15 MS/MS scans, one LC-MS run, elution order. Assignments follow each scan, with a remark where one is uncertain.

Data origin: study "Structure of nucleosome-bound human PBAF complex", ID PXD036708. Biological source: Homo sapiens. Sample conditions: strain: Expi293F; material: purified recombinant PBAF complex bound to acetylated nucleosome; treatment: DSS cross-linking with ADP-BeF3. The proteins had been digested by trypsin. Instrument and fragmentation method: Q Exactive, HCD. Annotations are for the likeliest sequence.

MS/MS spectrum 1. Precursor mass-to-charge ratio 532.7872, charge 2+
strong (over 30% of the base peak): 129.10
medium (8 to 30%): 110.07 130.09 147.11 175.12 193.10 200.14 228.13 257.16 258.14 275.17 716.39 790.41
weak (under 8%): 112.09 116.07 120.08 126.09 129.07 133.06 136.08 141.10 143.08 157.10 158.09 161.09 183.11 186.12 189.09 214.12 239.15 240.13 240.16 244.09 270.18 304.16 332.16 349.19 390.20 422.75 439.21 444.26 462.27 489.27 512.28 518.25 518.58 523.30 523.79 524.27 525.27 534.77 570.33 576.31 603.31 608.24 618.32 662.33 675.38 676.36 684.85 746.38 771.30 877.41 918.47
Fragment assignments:
147.11 y1
275.17 y2
390.20 y3
603.31 y5
716.39 y6
422.75 y7(2+)
349.19 b2
462.27 b3
576.31 b4
675.38 b5
790.41 b6
918.47 b7
129.10 y1-H2O
130.09 y1-NH3
257.16 y2-H2O
258.14 y2-NH3
332.16 b2-NH3
444.26 b3-H2O
193.10 a1
523.79 prec-H2O(2+)
524.27 prec-NH3(2+)
136.08 immonium Y
First choice: [Carbamidomethyl]-YKLNVDQK
Estimated confidence: probable, 85%
Modified residues: carbamidomethylation on the N-terminus
Theoretical neutral mass: 1063.5662 Da
Error: -6.0 ppm
Order taken from the database: none

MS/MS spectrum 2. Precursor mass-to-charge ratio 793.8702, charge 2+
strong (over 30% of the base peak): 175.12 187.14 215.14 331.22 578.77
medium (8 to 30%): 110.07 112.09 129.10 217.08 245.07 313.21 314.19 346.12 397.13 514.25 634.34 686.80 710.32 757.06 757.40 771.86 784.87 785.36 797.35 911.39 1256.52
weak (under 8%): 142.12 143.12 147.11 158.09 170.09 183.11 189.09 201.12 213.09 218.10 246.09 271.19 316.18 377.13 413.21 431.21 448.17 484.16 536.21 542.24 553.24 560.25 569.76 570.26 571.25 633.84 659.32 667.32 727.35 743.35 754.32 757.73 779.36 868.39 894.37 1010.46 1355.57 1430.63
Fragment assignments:
175.12 y1
331.22 y2
727.35 y6
514.25 y9(2+)
578.77 y10(2+)
686.80 y12(2+)
743.35 y13(2+)
215.14 b2
316.18 b3
431.21 b4
560.25 b5
659.32 b6
1256.52 b12
158.09 y1-NH3
313.21 y2-H2O
314.19 y2-NH3
710.32 y6-NH3
797.35 y7-NH3
911.39 y8-NH3
1010.46 y9-NH3
569.76 y10-H2O(2+)
1355.57 y12-NH3
413.21 b4-H2O
542.24 b5-H2O
187.14 a2
784.87 prec-H2O(2+)
785.36 prec-NH3(2+)
189.09 internal-TD-CO
217.08 internal-TD
245.07 internal-DE
346.12 internal-TDE
397.13 internal-PD[Dehydrated]SD
112.09 immonium R-NH3
570.26 y10-H2O(2+) 13C
First choice: TLTDEVNSPD[Dehydrated]SDRR
Estimated confidence: unlikely, 30%
Competing matches: TLTDEVNSPDSD[Dehydrated]RR - unlikely, 30%; TLTDEVNSPDS[Dehydrated]DRR - unlikely, 25%
Protein match: SWI/SNF complex subunit SMARCC2 (SMARCC2, Q8TAQ2)
Protein positions: 276-289
Organism: Homo sapiens

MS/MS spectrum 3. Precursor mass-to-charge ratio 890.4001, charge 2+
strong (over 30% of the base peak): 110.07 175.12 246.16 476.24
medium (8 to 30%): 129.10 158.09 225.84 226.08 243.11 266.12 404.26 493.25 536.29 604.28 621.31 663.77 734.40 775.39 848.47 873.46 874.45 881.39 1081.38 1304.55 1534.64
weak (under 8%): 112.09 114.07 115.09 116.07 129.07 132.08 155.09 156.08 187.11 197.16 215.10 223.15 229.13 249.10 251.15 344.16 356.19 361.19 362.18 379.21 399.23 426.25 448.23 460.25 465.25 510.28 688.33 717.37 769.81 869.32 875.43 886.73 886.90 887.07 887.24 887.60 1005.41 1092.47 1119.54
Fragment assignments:
175.12 y1
246.16 y2
460.25 y4
775.39 y7
1092.47 y10
1304.55 y12
769.81 y14(2+)
476.24 b4
688.33 b6
1005.41 b9
1534.64 b14
158.09 y1-NH3
229.13 y2-NH3
881.39 prec-H2O(2+)
112.09 immonium R-NH3
First choice: KIPDPDSDDVSEVDAR with a sodium ion in place of a proton (+21.982 Da) (unlocalised)
Estimated confidence: possible, 40%

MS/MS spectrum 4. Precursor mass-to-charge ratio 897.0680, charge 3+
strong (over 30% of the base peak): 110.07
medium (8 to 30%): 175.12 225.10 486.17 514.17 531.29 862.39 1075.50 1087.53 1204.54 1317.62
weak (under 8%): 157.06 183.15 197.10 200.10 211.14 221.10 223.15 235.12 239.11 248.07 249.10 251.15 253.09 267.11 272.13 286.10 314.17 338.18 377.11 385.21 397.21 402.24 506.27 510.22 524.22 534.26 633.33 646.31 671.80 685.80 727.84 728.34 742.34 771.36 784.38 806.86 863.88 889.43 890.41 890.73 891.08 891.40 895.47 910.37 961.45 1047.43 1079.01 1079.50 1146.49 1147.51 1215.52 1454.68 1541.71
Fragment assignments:
175.12 y1
402.24 y3
531.29 y4
646.31 y5
862.39 y7
961.45 y8
1075.50 y9
1204.54 y10
1317.62 y11
1454.68 y12
727.84 y12(2+)
1541.71 y13
771.36 y13(2+)
889.43 y15(2+)
1087.53 y19(2+)
248.07 b2
377.11 b3
514.17 b4
910.37 b8
1047.43 b9
524.22 b9(2+)
1146.49 b10
685.80 b12(2+)
742.34 b13(2+)
806.86 b14(2+)
863.88 b15(2+)
272.13 y2-NH3
1079.01 y19-NH3(2+)
1215.52 b11-H2O
486.17 a4
890.41 prec-H2O(3+)
890.73 prec-NH3(3+)
183.15 internal-PL-CO
197.10 internal-SH-CO
211.14 internal-PL
223.15 internal-HL-CO
225.10 internal-SH
235.12 internal-HP
239.11 internal-EH-CO
249.10 internal-EH-H2O
251.15 internal-HL
253.09 internal-DH
267.11 internal-EH
338.18 internal-SHL
397.21 internal-PLAD
534.26 internal-PLADH
633.33 internal-PLADHV
110.07 immonium H
728.34 y12(2+) 13C
First choice: SC[Carbamidomethyl]EHPLADHVSHLENVSEDEINR picked at isotope +2
Estimated confidence: probable, 90%
Modified residues: carbamidomethylation on C2
Theoretical neutral mass: 2686.2042 Da
Protein match: Histone acetyltransferase KAT2A (KAT2A, Q92830)
Protein positions: 149-171
Organism: Homo sapiens
Order taken from the database: S1-C2, P5-D8, S17-E18, I21-N22

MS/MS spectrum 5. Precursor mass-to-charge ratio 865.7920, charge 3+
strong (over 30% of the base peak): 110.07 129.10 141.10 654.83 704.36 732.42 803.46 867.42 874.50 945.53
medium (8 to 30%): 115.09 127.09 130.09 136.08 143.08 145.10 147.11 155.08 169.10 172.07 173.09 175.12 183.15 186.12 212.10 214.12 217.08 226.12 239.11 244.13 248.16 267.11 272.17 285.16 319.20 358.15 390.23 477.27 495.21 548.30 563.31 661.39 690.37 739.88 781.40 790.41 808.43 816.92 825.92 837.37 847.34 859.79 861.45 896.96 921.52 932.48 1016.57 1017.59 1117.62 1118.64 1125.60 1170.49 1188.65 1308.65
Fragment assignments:
147.11 y1
248.16 y2
319.20 y3
390.23 y4
477.27 y5
548.30 y6
661.39 y7
732.42 y8
803.46 y9
874.50 y10
945.53 y11
1016.57 y12
1117.62 y13
1188.65 y14
186.12 b1
808.43 b6
921.52 b7
1308.65 b11
654.83 b11(2+)
704.36 b12(2+)
739.88 b13(2+)
790.41 b14(2+)
825.92 b15(2+)
861.45 b16(2+)
896.96 b17(2+)
932.48 b18(2+)
129.10 y1-H2O
130.09 y1-NH3
781.40 b14-H2O(2+)
816.92 b15-H2O(2+)
859.79 prec-H2O(3+)
115.09 internal-AA-CO
143.08 internal-AA
145.10 internal-AT-CO
155.08 internal-AT-H2O
172.07 internal-GN
173.09 internal-AT
214.12 internal-NV
217.08 internal-SE
226.12 internal-ATA-H2O
239.11 internal-EH-CO
244.13 internal-ATA
267.11 internal-EH
285.16 internal-NVA
110.07 immonium H
First choice: [Carbamidomethyl]-KKVEHEISEGNVATAAAAALASAATK
Estimated confidence: possible, 45%
Competing matches: K[Carbamidomethyl]KVEHEISEGNVATAAAAALASAATK - unlikely, 15%; KK[Carbamidomethyl]VEHEISEGNVATAAAAALASAATK - unlikely, 5%

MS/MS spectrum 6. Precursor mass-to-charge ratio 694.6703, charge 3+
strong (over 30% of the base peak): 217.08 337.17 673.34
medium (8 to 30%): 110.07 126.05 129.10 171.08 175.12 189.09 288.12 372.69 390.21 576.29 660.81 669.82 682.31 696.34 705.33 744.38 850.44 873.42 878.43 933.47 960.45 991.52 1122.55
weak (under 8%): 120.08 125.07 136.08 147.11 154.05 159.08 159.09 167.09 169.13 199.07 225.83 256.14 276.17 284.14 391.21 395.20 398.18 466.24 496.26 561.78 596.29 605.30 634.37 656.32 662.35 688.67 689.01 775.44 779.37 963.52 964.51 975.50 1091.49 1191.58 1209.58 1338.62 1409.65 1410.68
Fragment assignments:
175.12 y1
276.17 y2
390.21 y3
576.29 y4
673.34 y5
337.17 y5(2+)
744.38 y6
372.69 y6(2+)
873.42 y7
960.45 y8
1091.49 y9
933.47 y16(2+)
217.08 b2
288.12 b3
682.31 b6
779.37 b7
878.43 b8
991.52 b9
496.26 b9(2+)
1122.55 b10
561.78 b10(2+)
1209.58 b11
605.30 b11(2+)
1338.62 b12
669.82 b12(2+)
705.33 b13(2+)
656.32 y5-NH3
199.07 b2-H2O
1191.58 b11-H2O
596.29 b11-H2O(2+)
660.81 b12-H2O(2+)
696.34 b13-H2O(2+)
189.09 a2
850.44 a8
963.52 a9
159.08 internal-AS
256.14 internal-PW-CO
284.14 internal-PW
391.21 internal-H[Carbamidomethyl]PV
395.20 internal-SLH[Carbamidomethyl]
398.18 internal-PWN
466.24 internal-ASLH[Carbamidomethyl]
110.07 immonium H
159.09 immonium W
First choice: SEASLH[Carbamidomethyl]PVLMSEAPWNTR
Estimated confidence: likely, 70%

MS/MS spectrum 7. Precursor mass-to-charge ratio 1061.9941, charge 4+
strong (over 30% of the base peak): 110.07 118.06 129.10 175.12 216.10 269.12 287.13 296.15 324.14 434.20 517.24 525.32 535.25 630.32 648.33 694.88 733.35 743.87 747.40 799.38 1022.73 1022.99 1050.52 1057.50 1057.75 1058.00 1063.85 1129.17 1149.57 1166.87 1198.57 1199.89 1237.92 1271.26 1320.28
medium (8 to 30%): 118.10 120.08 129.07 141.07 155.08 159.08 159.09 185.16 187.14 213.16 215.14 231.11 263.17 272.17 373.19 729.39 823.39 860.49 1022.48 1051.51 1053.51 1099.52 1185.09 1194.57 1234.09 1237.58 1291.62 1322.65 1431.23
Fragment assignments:
175.12 y1
525.32 y4
263.17 y4(2+)
743.87 y12(2+)
1022.48 y17(2+)
1099.52 y19(2+)
733.35 y19(3+)
1198.57 y21(2+)
799.38 y21(3+)
1234.09 y22(2+)
1291.62 y23(2+)
1129.17 y31(3+)
1166.87 y32(3+)
1199.89 y33(3+)
1237.58 y34(3+)
1271.26 y35(3+)
1320.28 y36(3+)
159.08 b2
287.13 b3
434.20 b4
535.25 b5
648.33 b6
747.40 b7
860.49 b8
694.88 y12-H3PO4(2+)
1050.52 y19-H3PO4(2+)
1149.57 y21-H3PO4(2+)
1185.09 y22-H3PO4(2+)
141.07 b2-H2O
269.12 b3-H2O
517.24 b5-H2O
630.32 b6-H2O
729.39 b7-H2O
1057.50 prec-H2O(4+)
1057.75 prec-NH3(4+)
155.08 internal-PG
185.16 internal-IV-CO
187.14 internal-TI-CO
213.16 internal-IV
215.14 internal-TI
216.10 internal-SQ
120.08 immonium F
1022.99 y17(2+) 13C
1058.00 prec-NH3(4+) 13C
1237.92 y34(3+) 13C
First choice: ASQFTIVLEDEGSQGTDAPTPGNAENEPPEKETLS[Phospho]PPRR
Estimated confidence: likely, 80%
Competing matches: ASQFTIVLEDEGSQGTDAPTPGNAENEPPEKET[Phospho]LSPPRR - unlikely, 5%
Protein match: TCF3 fusion partner (TFPT, P0C1Z6)
Protein positions: 133-171
Organism: Homo sapiens

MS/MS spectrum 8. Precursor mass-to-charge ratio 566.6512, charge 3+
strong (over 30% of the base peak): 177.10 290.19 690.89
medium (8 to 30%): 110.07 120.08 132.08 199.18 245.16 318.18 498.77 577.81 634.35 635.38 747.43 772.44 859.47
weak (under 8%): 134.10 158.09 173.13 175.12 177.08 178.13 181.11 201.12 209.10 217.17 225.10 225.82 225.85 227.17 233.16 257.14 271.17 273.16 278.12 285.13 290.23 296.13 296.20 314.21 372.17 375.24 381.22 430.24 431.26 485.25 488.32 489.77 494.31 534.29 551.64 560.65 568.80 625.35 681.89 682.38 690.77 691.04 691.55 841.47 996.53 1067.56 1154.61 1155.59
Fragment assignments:
175.12 y1
375.24 y3
488.32 y4
772.44 y6
859.47 y7
430.24 y7(2+)
996.53 y8
498.77 y8(2+)
1067.56 y9
534.29 y9(2+)
1154.61 y10
577.81 y10(2+)
634.35 y11(2+)
690.89 y12(2+)
747.43 y13(2+)
318.18 b2
431.26 b3
158.09 y1-NH3
271.17 y2-NH3
489.77 y8-H2O(2+)
568.80 y10-H2O(2+)
625.35 y11-H2O(2+)
681.89 y12-H2O(2+)
177.10 a1
290.19 a2
560.65 prec-H2O(3+)
173.13 internal-LS-CO
181.11 internal-AH-CO
199.18 internal-LL-CO
201.12 internal-LS
209.10 internal-AH
225.10 internal-HS
227.17 internal-LL
257.14 internal-HF-CO
278.12 internal-SAH-H2O
285.13 internal-HF
296.13 internal-SAH
296.20 internal-LLS-H2O
314.21 internal-LLS
372.17 internal-SHF
485.25 internal-SHFI
110.07 immonium H
120.08 immonium F
First choice: [Carbamidomethyl]-FLLLSAHSHFISLR
Estimated confidence: probable, 85%
Modified residues: carbamidomethylation on the N-terminus
Theoretical neutral mass: 1696.9413 Da
Error: -5.6 ppm
Protein match: AT-rich interactive domain-containing protein 2 (ARID2, Q68CP9)
Protein positions: 315-328
Organism: Homo sapiens
Order taken from the database: H9-F10, S12-L13

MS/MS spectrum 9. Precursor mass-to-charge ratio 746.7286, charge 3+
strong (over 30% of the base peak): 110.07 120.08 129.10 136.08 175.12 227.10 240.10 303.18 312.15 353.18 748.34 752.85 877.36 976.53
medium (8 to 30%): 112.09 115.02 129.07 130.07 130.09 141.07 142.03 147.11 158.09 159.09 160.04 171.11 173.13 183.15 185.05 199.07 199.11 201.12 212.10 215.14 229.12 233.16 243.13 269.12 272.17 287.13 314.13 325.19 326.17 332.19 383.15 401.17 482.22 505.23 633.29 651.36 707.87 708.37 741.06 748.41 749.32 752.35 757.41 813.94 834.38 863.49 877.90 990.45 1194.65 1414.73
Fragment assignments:
147.11 y1
332.19 y3
1414.73 y12
707.87 y12(2+)
757.41 y13(2+)
813.94 y14(2+)
863.49 y15(2+)
976.53 y17(2+)
651.36 y17(3+)
287.13 b3
129.10 y1-H2O
130.09 y1-NH3
748.41 y13-H2O(2+)
141.07 b2-H2O
269.12 b3-H2O
741.06 prec-NH3(3+)
326.17 internal-PEV
112.09 immonium R-NH3
708.37 y12(2+) 13C
First choice: ASQPEVLVPIRLDMEIDGQK
Estimated confidence: probable, 90%
Modified residues: none
Theoretical neutral mass: 2237.1726 Da
Error: -3.8 ppm
Protein match: SWI/SNF-related matrix-associated actin-dependent regulator of chromatin subfamily B member 1 (SMARCB1, Q12824)
Protein positions: 180-199
Organism: Homo sapiens
Order taken from the database: A1-Q3, P4-E5, P9-D17, G18-Q19

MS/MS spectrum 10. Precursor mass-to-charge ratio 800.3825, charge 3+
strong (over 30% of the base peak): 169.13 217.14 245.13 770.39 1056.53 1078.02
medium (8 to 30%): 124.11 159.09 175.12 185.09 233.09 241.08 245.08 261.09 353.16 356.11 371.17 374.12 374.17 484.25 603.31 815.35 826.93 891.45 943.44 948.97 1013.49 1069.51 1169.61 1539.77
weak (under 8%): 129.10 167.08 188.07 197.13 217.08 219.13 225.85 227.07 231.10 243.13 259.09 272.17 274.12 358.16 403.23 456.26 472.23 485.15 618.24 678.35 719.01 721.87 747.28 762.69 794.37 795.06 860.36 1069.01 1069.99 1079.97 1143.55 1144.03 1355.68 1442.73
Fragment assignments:
175.12 y1
403.23 y3
603.31 y5
815.35 y7
943.44 y8
472.23 y8(2+)
1056.53 y9
1169.61 y10
1355.68 y11
678.35 y11(2+)
1442.73 y12
721.87 y12(2+)
1539.77 y13
770.39 y13(2+)
826.93 y14(2+)
891.45 y15(2+)
948.97 y16(2+)
1013.49 y17(2+)
1078.02 y18(2+)
719.01 y18(3+)
762.69 y19(3+)
245.13 b2
374.17 b3
618.24 b5
747.28 b6
860.36 b7
1069.01 y18-H2O(2+)
1069.51 y18-NH3(2+)
217.14 a2
794.37 prec-H2O(3+)
167.08 internal-PS-H2O
185.09 internal-PS
217.08 internal-ED-CO
227.07 internal-ED-H2O
231.10 internal-EE-CO
233.09 internal-ME-CO
241.08 internal-EE-H2O
243.13 internal-EL
245.08 internal-ED
259.09 internal-EE
261.09 internal-ME
274.12 internal-SW
353.16 internal-PSW-H2O
356.11 internal-EED-H2O
358.16 internal-DEL
371.17 internal-PSW
374.12 internal-EED
484.25 internal-LPSW
159.09 immonium W
First choice: LMEEDELPSWIIKD[Dehydrated]DAEVER
Estimated confidence: possible, 45%
Competing matches: LMEEDELPSWIIKDD[Dehydrated]AEVER - possible, 45%

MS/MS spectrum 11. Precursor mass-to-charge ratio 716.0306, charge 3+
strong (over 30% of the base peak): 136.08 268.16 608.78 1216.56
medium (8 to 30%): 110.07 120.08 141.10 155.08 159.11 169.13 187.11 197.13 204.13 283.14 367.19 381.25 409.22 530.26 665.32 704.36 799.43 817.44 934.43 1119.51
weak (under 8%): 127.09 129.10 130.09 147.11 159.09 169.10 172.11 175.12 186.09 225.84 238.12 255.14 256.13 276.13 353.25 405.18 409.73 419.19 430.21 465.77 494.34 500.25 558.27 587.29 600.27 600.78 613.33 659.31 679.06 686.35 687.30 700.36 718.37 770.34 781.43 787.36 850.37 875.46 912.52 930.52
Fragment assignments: no ion series assigned
First choice: no reliable match

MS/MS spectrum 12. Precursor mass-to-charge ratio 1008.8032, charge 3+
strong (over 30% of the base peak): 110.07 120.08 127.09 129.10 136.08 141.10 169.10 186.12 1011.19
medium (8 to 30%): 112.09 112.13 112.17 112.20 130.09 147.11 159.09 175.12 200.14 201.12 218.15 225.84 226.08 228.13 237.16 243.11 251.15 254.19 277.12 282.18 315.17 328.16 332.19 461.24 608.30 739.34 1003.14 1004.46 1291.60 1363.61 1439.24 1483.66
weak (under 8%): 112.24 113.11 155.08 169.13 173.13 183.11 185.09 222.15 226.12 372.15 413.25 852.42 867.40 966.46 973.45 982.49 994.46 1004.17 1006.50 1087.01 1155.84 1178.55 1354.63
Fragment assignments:
147.11 y1
218.15 y2
332.19 y3
461.24 y4
608.30 y5
739.34 y6
852.42 y7
966.46 y8
1354.63 y11
1483.66 y12
867.40 y14(2+)
1363.61 y22(2+)
413.25 b3
1291.60 b10
973.45 b15(2+)
1087.01 b17(2+)
129.10 y1-H2O
130.09 y1-NH3
200.14 y2-H2O
201.12 y2-NH3
315.17 y3-NH3
282.18 b2-NH3
141.10 b2-H2O(2+)
1003.14 prec-NH3(3+)
228.13 internal-LN
243.11 internal-NQ
251.15 internal-HL
277.12 internal-FE
372.15 internal-NQE
110.07 immonium H
120.08 immonium F
136.08 immonium Y
First choice: [Carbamidomethyl]-LKNQEYETLDHLEC[Carbamidomethyl]DLNLMFENAK
Estimated confidence: possible, 50%
Competing matches: LK[Carbamidomethyl]NQEYETLDHLEC[Carbamidomethyl]DLNLMFENAK - unlikely, 25%

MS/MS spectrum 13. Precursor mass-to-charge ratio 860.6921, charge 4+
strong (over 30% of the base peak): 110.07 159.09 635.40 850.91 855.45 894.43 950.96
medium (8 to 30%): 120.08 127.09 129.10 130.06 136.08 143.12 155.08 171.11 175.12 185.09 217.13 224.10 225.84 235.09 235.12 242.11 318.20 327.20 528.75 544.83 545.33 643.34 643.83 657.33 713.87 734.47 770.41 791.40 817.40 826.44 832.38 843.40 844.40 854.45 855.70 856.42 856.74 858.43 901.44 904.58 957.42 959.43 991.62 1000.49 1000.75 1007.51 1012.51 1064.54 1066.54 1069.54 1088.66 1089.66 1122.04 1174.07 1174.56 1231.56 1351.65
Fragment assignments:
175.12 y1
817.40 y6
1231.56 y9
850.91 y14(2+)
894.43 y15(2+)
950.96 y16(2+)
1007.51 y17(2+)
826.44 b7
1012.51 b8
1069.54 b9
657.33 b11(2+)
713.87 b12(2+)
770.41 b13(2+)
856.42 prec-NH3(4+)
110.07 immonium H
120.08 immonium F
159.09 immonium W
First choice: LAERENIWGPFLIISPASTLNNWHQEFTR
Estimated confidence: probable, 90%
Modified residues: none
Theoretical neutral mass: 3438.7473 Da
Error: -2.3 ppm
Protein match: Chromatin-remodeling ATPase INO80 (INO80, Q9ULG1)
Protein positions: 560-588
Organism: Homo sapiens
Order taken from the database: L1-I7, P10-F11, P16-L20, N21-W23, H24-T28

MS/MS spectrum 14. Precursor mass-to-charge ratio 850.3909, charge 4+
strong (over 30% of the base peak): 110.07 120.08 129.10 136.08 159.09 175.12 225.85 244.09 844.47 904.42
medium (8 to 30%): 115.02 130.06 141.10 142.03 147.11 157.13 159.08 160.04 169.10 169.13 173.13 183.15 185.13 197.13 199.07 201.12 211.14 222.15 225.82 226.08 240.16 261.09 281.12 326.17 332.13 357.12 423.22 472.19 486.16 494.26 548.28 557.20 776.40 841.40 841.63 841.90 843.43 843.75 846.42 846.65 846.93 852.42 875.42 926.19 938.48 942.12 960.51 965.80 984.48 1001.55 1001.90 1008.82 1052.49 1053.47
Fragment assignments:
147.11 y1
548.28 y4
776.40 y6
960.51 y8
875.42 y22(3+)
904.42 y23(3+)
942.12 y24(3+)
965.80 y25(3+)
1008.82 y26(3+)
1052.49 y27(3+)
244.09 b2
129.10 y1-H2O
226.08 b2-H2O
357.12 b3-H2O
486.16 b4-H2O
557.20 b5-H2O
157.13 internal-AI-CO
173.13 internal-IS-CO
183.15 internal-PL-CO
185.13 internal-AI
201.12 internal-IS
211.14 internal-PL
261.09 internal-ME
332.13 internal-MEA
110.07 immonium H
120.08 immonium F
136.08 immonium Y
159.09 immonium W
First choice: ENMEAISPLKN[Deamidated]GM[Oxidation]VEDWDSFQAILDHTYK
Estimated confidence: likely, 65%

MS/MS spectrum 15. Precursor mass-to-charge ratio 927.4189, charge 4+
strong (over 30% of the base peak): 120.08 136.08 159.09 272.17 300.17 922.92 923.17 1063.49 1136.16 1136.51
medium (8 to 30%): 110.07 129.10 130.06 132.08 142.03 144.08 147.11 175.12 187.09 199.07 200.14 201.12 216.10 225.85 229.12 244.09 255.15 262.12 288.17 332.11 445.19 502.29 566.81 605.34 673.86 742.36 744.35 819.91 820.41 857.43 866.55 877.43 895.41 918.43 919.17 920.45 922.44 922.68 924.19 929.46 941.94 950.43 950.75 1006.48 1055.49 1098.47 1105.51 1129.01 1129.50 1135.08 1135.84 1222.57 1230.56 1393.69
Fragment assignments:
175.12 y1
605.34 y5
502.29 y8(2+)
566.81 y9(2+)
673.86 y11(2+)
819.91 y13(2+)
877.43 y14(2+)
941.94 y15(2+)
1006.48 y16(2+)
1063.49 y17(2+)
950.43 y22(3+)
1098.47 y26(3+)
1136.16 y27(3+)
300.17 b2
744.35 b6
857.43 b7
1230.56 b10-NH3
272.17 a2
922.68 prec-H2O(4+)
922.92 prec-NH3(4+)
201.12 internal-LD-CO
216.10 internal-NE-CO
229.12 internal-LD
244.09 internal-NE
262.12 internal-FN
332.11 internal-DTD
445.19 internal-LDTD
120.08 immonium F
136.08 immonium Y
159.09 immonium W
820.41 y13(2+) 13C
923.17 prec-NH3(4+) 13C
First choice: WILDTDIFNEWM[Oxidation]NEEDYEVDENRKPVSFR picked at isotope +1
Estimated confidence: possible, 50%
Competing matches: WILDTDIFN[Deamidated]EWM[Oxidation]NEEDYEVDENRKPVSFR - unlikely, 20%; WILDTDIFN[Deamidated]EW[Oxidation]MNEEDYEVDENRKPVSFR - unlikely, 15%
Protein match: SWI/SNF complex subunit SMARCC1 (SMARCC1, Q92922)
Protein positions: 269-297
Organism: Homo sapiens